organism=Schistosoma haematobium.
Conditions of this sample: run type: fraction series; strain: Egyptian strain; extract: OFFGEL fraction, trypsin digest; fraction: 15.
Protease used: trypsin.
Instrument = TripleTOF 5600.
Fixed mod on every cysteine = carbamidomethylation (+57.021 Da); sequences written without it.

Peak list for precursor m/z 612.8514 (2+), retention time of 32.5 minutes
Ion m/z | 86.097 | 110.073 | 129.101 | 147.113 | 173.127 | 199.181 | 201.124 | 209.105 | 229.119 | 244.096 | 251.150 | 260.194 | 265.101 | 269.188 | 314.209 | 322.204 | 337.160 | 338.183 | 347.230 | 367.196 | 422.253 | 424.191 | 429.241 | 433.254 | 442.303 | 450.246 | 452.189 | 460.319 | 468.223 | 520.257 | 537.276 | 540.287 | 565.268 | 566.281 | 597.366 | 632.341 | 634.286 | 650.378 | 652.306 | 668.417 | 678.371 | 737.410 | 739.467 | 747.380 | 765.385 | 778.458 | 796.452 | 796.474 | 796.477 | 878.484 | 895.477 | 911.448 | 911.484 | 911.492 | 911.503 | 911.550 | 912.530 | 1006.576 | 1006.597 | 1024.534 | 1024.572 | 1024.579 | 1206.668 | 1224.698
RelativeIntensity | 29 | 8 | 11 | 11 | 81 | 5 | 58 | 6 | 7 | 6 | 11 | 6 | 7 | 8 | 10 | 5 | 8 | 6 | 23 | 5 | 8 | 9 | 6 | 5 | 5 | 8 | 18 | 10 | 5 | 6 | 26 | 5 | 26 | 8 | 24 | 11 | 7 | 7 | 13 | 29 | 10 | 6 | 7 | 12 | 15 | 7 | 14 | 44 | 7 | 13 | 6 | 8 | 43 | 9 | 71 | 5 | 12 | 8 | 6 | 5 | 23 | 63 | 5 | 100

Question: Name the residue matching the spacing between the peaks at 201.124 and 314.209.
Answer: A gap of 113.085 fits leucine or isoleucine (L/I), residue mass 113.084.

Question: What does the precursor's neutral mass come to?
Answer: 1223.688 Da, i.e. (m/z − 1.00728) × 2.

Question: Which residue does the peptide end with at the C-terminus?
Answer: K (lysine).

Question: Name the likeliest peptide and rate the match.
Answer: SLLDGAAHLSLK (99%)

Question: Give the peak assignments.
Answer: 147.113 -> y1, 260.194 -> y2, 347.230 -> y3, 460.319 -> y4, 597.366 -> y5, 668.417 -> y6, 796.474 -> y8, 911.492 -> y9, 1024.579 -> y10, 201.124 -> b2, 314.209 -> b3, 429.241 -> b4, 765.385 -> b8, 878.484 -> b9, 129.101 -> y1-H2O, 442.303 -> y4-H2O, 778.458 -> y8-H2O, 1006.576 -> y10-H2O, 747.380 -> b8-H2O, 173.127 -> a2, 1224.698 -> precursor, 209.105 -> internal-AH, 229.119 -> internal-LD, 244.096 -> internal-DGA, 251.150 -> internal-HL, 337.160 -> internal-GAAH, 338.183 -> internal-HLS, 86.097 -> imm L/I, 110.073 -> imm H

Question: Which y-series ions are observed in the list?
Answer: y1, y2, y3, y4, y5, y6, y8, y9 and y10.

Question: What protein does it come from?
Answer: Muc22p (MUC22, A0A922IQH8), residues 1285 to 1296.

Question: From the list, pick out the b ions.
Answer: b2, b3, b4, b8 and b9.

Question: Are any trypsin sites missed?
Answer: No, none.